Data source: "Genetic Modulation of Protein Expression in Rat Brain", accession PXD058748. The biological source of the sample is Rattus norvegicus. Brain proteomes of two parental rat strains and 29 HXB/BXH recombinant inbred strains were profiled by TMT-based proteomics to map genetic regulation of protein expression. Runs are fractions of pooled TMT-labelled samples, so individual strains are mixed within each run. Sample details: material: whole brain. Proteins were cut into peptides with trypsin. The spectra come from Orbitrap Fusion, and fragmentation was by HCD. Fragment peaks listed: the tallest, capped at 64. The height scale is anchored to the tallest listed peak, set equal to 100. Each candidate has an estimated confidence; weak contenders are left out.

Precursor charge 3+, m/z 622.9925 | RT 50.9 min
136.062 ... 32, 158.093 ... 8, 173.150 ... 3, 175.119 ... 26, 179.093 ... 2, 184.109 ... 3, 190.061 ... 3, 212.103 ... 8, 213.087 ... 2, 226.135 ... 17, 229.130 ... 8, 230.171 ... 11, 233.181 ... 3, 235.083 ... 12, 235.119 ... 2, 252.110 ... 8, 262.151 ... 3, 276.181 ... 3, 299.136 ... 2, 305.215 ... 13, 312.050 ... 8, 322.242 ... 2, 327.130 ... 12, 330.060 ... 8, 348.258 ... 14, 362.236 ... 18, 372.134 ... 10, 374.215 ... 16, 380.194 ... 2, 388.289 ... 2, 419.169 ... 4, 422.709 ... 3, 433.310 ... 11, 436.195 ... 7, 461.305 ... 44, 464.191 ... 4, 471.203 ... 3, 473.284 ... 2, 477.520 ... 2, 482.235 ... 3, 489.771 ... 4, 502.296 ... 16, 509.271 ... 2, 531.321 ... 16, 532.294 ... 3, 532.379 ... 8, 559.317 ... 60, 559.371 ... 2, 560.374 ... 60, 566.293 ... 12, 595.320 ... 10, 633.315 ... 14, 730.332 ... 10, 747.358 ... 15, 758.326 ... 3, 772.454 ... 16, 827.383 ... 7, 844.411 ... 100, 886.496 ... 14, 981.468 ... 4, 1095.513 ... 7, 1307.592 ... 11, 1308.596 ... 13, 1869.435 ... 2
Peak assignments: y8 (844.411), b3 (560.374), b2 (461.305), y1 (175.119), b1 (362.236), b5 (772.454), y4 (374.215), y7 (747.358), b6 (886.496), y6 (633.315), whole tag (305.215), y12 isotope (1308.596), internal-PDN (327.130), y12 (1307.592), a2 (433.310), internal-PNC[+57.0215] (372.134), y7-17 (730.332), internal-PN (212.103), y2-17 (229.130), a3 (532.379), internal-NH (252.110), y1-17 (158.093), y8-17 (827.383), y10 (1095.513), y9 (981.468), internal-PDNH (464.191), y8^2 (422.709), internal-PN-28 (184.109), internal-PNC[+57.0215]V (471.203), internal-HP (235.119), internal-PD (213.087), y5 (473.284)
Interpretation: [+304.2071]-GVVPDNHPNC[+57.0215]VGAAR
Confidence: very strong, 99%
PTMs: a TMTpro tag on the N-terminus and carbamidomethylation on C10; Molecular formula: C72[13C]7H128N24[15N]2O24S; Monoisotopic mass: 1865.9491 Da; Explained intensity: 64%; Backbone bonds with an ion: 11 of 14; Protein match: 2-hydroxyacyl-CoA lyase 1 (Hacl1, Q8CHM7); Protein's organism: Rattus norvegicus; Order not fixed by the main ion series: P4-D5, G12-A14